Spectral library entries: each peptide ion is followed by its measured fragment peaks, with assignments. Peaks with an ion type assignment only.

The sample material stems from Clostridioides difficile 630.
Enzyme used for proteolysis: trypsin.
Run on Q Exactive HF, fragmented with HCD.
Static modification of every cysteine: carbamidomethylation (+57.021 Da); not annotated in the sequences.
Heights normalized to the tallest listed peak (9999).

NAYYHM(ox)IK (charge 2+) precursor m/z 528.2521
(870.425 1344) [y6];
(806.422 2077) [y6-64];
(707.356 2134) [y5];
(643.360 2103) [y5-64];
(611.232 337) [int. YYHM(ox)];
(544.293 2622) [y4];
(480.295 1474) [y4-64];
(464.193 1142) [int. YYH];
(448.166 609) [int. YHM(ox)];
(435.713 739) [y6^2+];
(407.233 1686) [y3];
(354.182 359) [y5^2+];
(349.152 1240) [b3];
(343.234 891) [y3-64];
(301.130 648) [int. YH];
(285.102 599) [int. HM(ox)];
(186.088 2422) [b2];
(169.061 298) [b2-17];
(158.093 5346) [a2];
(147.113 1610) [y1];
(136.076 9999) [imm(Y)];
(130.087 1733) [y1-17];
(129.103 4533) [y1-18];
(110.072 1307) [imm(H)]
Confidence in the match: very strong

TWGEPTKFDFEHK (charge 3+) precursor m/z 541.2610
(1148.565 1644) [y9];
(1051.503 1160) [y8];
(950.469 1423) [y7];
(822.374 2622) [y6];
(804.368 474) [y6-18];
(675.312 467) [y5];
(667.822 1780) [y11^2+];
(630.305 391) [y10-18^2+];
(589.298 300) [int. PTKFD];
(574.790 2359) [y9^2+];
(565.787 1117) [y9-18^2+];
(560.278 489) [y4];
(327.203 648) [int. PTK];
(288.134 1677) [b2];
(284.171 1689) [y2];
(266.161 1266) [y2-18];
(260.140 5580) [a2];
(244.109 388) [int. WG];
(199.108 1366) [int. PT];
(171.113 708) [int. PT-28];
(159.092 1680) [imm(W)];
(147.113 2536) [y1];
(130.087 1422) [y1-17];
(129.103 9999) [y1-18];
(120.081 1584) [imm(F)];
(110.072 3081) [imm(H)];
(102.055 525) [imm(E)]
Confidence in the match: very strong

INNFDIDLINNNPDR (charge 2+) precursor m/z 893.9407
(1445.694 1661) [y12];
(1298.640 5424) [y11];
(1183.616 3786) [y10];
(1070.525 9999) [y9];
(1053.507 451) [y9-17];
(955.497 5146) [y8];
(842.414 6254) [y7];
(729.329 8114) [y6];
(717.358 515) [b6];
(712.298 615) [y6-17];
(615.282 1936) [y5];
(604.274 757) [b5];
(587.252 1470) [b5-17];
(501.244 1659) [y4];
(491.191 1673) [int. NNFD];
(489.249 446) [b4];
(387.201 3420) [y3];
(377.147 1795) [int. NFD];
(376.161 601) [int. NNF];
(370.171 685) [y3-17];
(344.147 456) [int. DID];
(342.174 2981) [b3];
(325.153 1293) [b3-17];
(262.119 2030) [int. NF];
(234.124 1562) [int. NF-28];
(229.095 2413) [int. NN];
(228.135 6406) [b2];
(227.177 1246) [int. LI];
(211.109 796) [b2-17];
(200.139 552) [a2];
(175.120 4248) [y1];
(120.081 1900) [imm(F)]
Confidence in the match: very strong

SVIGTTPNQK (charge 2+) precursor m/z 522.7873
(858.469 3112) [y8];
(840.453 505) [y8-18];
(745.385 5224) [y7];
(727.376 1359) [y7-18];
(688.363 1020) [y6];
(587.316 1327) [y5];
(570.294 155) [y5-17];
(569.307 135) [y5-18];
(486.268 5834) [y4];
(469.240 1043) [y4-17];
(468.256 289) [y4-18];
(441.208 113) [int. TPNQ];
(420.731 521) [y8-18^2+];
(389.215 511) [y3];
(372.187 254) [y3-17];
(364.190 542) [y7-18^2+];
(340.163 826) [int. PNQ];
(300.193 303) [b3];
(275.170 531) [y2];
(258.144 525) [y2-17];
(257.161 100) [y2-18];
(212.103 414) [int. PN];
(187.108 3935) [b2];
(171.113 525) [int. IG];
(159.113 9999) [a2];
(147.113 394) [y1];
(143.118 278) [int. IG-28];
(130.087 363) [y1-17];
(129.102 848) [y1-18]
Confidence in the match: very strong

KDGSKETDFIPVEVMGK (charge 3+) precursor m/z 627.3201
(1121.546 2008) [b10];
(1008.468 2849) [b9];
(990.455 319) [b9-18];
(861.396 998) [b8];
(759.409 9999) [y7];
(662.352 1467) [y6];
(563.287 2302) [y5];
(561.272 355) [b10^2+];
(556.281 920) [int. PVEVM];
(545.278 460) [y5-18];
(504.736 1722) [b9^2+];
(434.245 1337) [y4];
(425.241 2590) [int. PVEV];
(380.208 2868) [y7^2+];
(335.175 2108) [y3];
(326.171 2846) [int. PVE];
(217.082 431) [int. TD];
(204.134 1476) [y2];
(197.129 1775) [int. PV];
(169.134 2788) [int. PV-28];
(147.114 1789) [y1];
(130.086 1284) [y1-17];
(129.103 5248) [y1-18];
(120.081 3244) [imm(F)];
(102.055 468) [imm(E)]
Confidence in the match: very strong